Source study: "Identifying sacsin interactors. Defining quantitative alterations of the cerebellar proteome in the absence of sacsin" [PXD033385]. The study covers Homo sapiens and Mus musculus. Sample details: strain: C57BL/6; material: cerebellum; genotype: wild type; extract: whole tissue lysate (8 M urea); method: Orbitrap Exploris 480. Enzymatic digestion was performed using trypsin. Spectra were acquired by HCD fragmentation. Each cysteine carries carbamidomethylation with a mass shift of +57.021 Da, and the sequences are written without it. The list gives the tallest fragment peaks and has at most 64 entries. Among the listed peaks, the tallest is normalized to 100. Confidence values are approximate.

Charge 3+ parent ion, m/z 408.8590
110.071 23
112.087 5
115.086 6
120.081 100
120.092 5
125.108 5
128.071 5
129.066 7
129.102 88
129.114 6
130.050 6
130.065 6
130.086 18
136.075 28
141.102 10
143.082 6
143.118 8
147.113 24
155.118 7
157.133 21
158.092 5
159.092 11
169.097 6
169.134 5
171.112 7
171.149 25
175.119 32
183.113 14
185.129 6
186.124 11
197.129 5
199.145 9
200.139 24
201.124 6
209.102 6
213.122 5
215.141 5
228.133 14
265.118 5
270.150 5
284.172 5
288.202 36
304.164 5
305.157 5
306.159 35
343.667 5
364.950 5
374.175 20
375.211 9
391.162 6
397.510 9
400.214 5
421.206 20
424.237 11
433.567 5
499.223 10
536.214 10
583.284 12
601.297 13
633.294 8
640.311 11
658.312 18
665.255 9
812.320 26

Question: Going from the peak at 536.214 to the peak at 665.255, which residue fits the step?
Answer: The gap is 129.041, which matches glutamate (E), residue mass 129.043.

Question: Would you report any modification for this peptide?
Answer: Negative.

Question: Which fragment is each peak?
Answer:
imm R-NH3 112.087
imm F 120.081
imm R 129.114
y1-NH3 158.092
y1 175.119
a2 200.139
b2 228.133
y2 306.159
y8^2 499.223
y4 536.214
y5 665.255
y6 812.320

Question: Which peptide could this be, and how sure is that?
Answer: {"NLGKFEDDMR": "confident, 99%"}

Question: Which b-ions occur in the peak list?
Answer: b2.

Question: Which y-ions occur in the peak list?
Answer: y1, y2, y4, y5, y6 and y8.

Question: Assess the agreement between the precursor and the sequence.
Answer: m/z (calc) = 408.8608; error = -4.3 ppm.